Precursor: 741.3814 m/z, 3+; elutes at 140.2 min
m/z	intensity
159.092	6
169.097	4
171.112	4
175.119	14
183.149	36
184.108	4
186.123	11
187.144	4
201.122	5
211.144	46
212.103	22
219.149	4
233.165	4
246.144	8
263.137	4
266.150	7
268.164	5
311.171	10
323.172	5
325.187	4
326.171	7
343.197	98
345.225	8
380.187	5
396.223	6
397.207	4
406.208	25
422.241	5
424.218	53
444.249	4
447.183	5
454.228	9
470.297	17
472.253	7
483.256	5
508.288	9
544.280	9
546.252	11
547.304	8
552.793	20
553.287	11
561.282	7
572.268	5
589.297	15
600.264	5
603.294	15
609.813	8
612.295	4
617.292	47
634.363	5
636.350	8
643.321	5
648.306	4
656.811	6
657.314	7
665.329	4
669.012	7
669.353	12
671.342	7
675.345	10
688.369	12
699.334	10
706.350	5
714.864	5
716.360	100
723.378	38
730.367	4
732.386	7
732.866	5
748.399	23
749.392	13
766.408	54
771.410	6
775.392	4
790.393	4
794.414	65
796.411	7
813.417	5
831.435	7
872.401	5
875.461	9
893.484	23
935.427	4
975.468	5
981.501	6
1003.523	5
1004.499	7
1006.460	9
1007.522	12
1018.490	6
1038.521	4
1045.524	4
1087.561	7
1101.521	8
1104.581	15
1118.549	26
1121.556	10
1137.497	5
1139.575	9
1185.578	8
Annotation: y1 +R at 175.119; y3 +GI at 345.225; y4 +Y at 508.288; y5 +Q at 636.350; y6 +S at 723.378; y7 +A at 794.414; y8 +V at 893.484; y9 +N at 1007.522; y10 +P at 1104.581; y10(2+) at 552.793; y11(2+) +N at 609.813; b7 at 875.461; b8 +E at 1004.499; b9 +N at 1118.549; b11(2+) +PN at 665.329; b12(2+) +V at 714.864; y6-NH3 at 706.350; y10-NH3 at 1087.561; y10-NH3(2+) at 544.280; b9-NH3 at 1101.521; b11-NH3(2+) at 656.811; a2 at 219.149; internal-PNV at 311.171; b11-NH3(2+)+i at 657.314
Interpretation: VFK(cam)LNTDENPNVASQYGIR (0.35); else VFKLNTD(cam)ENPNVASQYGIR (0.15); else (cam)-VFKLNTDENPNVASQYGIR (0.10); else another sequence or form (0.40)
These differ only in where the modification sits.
Neutral mass: 2221.122 Da

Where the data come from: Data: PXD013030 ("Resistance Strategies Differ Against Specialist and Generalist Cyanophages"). Conditions of this sample: organism: Synechococcus; treatment: cyanophage infection. The enzyme used for digestion was trypsin. The measurements used Q Exactive as the mass spectrometer and HCD for fragmentation.